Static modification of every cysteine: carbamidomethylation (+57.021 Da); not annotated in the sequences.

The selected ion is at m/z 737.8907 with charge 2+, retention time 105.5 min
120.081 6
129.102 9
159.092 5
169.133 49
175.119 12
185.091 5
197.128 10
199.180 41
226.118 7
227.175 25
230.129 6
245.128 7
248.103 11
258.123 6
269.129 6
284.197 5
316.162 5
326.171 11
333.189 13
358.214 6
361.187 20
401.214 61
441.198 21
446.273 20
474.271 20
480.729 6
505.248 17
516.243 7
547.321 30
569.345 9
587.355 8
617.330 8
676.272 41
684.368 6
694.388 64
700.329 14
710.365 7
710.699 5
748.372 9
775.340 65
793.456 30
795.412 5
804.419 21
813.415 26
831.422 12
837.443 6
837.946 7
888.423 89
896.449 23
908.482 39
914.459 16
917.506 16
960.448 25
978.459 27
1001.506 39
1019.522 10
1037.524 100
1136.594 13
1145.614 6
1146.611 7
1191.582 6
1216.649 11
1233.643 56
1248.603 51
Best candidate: LLGW[Trp->Kynurenin]LLVCDPER (0.90)
Mods: oxidation to kynurenine on W4
Elemental formula: C66H107N17O19S
Theoretical neutral mass: 1473.7650 Da
Error: +1.3 ppm
Matched intensity: 40%
Cleavages seen: 9 of 11
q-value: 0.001
From protein: HTH-type transcriptional regulator MmpR5 (mmpR5, I6Y8F7)
Protein positions: 39-50
Taxon: Mycobacterium tuberculosis
Neutral mass: 1473.767 Da
Peaks accounted for: y7+ = 888.423 | y6+ = 775.340 | y3+ = 401.214 | y10+ = 1248.603 | y5+ = 676.272 | a2+ = 199.180 | y8+ = 1001.506 | b2+ = 227.175 | b4+ = 474.271 | a4+ = 446.273 | internal LGW[Trp->Kynurenin] = 361.187 | y1+ = 175.119 | b5-H2O+ = 569.345 | b5+ = 587.355 | y4+ = 516.243 | y9+ = 1191.582 | imm W = 159.092 | b3+ = 284.197

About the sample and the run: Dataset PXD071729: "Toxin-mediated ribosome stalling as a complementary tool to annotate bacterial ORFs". The biological material was derived from Mycobacterium tuberculosis H37Rv. Protease for the digest: trypsin. The mass spectrometer was Orbitrap Eclipse.